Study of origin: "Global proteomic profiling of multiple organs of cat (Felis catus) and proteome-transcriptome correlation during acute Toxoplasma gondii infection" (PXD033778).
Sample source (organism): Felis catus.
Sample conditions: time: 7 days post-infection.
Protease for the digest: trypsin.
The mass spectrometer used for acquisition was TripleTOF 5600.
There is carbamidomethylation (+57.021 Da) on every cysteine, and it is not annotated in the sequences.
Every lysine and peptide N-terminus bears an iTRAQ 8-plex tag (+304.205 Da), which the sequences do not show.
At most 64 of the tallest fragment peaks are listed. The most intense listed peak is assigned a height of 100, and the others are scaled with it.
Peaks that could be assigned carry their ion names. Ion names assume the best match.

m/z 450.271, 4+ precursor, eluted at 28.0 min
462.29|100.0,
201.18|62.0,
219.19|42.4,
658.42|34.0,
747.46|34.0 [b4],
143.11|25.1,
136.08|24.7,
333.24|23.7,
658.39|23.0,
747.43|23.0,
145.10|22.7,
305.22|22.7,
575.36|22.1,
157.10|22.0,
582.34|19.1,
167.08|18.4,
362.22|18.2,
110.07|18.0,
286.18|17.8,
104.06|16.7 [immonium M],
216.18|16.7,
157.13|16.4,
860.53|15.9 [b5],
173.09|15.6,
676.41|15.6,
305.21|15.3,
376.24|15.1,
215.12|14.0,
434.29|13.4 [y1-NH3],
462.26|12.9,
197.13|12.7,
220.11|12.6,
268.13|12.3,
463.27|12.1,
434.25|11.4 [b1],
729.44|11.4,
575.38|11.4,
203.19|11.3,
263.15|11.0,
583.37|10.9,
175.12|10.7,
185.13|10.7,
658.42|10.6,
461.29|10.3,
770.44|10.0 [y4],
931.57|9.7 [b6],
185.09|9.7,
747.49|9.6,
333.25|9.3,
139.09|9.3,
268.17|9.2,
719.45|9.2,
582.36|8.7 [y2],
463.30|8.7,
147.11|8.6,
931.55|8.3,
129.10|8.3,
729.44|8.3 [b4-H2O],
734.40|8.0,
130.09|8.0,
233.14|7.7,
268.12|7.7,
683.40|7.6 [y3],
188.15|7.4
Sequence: EIVTLAPSTMK (0.90)
PTMs: only the fixed ones
Molecular formula: C66[13C]14H140N18[15N]2O23S
Calculated mass: 1797.0531 Da
Share of listed intensity explained: 13%
Protein match: Actin beta like 2 (ACTBL2, A0ABI7ZHG2)
Protein positions: 317-327
Protein's organism: Felis catus
Measured neutral mass: 1797.055 Da
Residues the ladder does not order: I2-T4, M10-K11